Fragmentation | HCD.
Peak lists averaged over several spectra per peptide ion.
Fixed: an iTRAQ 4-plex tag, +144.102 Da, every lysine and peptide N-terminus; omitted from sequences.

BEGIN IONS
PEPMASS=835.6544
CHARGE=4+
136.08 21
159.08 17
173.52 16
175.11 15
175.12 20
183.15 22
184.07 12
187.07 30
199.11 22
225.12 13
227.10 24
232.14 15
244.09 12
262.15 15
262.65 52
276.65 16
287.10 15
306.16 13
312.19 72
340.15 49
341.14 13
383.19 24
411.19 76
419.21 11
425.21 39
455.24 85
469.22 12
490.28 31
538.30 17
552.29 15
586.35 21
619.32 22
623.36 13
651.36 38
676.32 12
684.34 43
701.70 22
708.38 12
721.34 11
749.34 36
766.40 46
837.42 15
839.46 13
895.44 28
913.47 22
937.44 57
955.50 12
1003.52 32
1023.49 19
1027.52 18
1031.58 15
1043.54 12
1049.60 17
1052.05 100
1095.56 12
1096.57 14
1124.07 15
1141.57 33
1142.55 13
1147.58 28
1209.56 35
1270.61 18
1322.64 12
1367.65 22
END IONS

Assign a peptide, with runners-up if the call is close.
SPGS(ph)PVGEGTGSPPKWQIGEQEFEALMR, probability 95%

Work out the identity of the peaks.
175.12 -> y1, 232.14 -> b1, 244.09 -> internal-GEG, 306.16 -> y2, 383.19 -> internal-PVGE, 455.24 -> b4-98, 490.28 -> y4, 552.29 -> b5-98, 619.32 -> y5, 651.36 -> b6-98, 701.70 -> y16^3, 708.38 -> b7-98, 721.34 -> a6, 749.34 -> b6, 766.40 -> y6, 837.42 -> b8-98, 895.44 -> y7, 1003.52 -> y15^2, 1023.49 -> y8, 1043.54 -> y16-17^2, 1052.05 -> y16^2, 1095.56 -> y17^2, 1124.07 -> y18^2, 1209.56 -> y10, 1322.64 -> y11

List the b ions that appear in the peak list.
b1 and b6.

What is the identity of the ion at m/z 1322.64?
The ion observed at m/z 1322.64 is y11. It represents the last 11 residues (IGEQEFEALMR), charge 1+.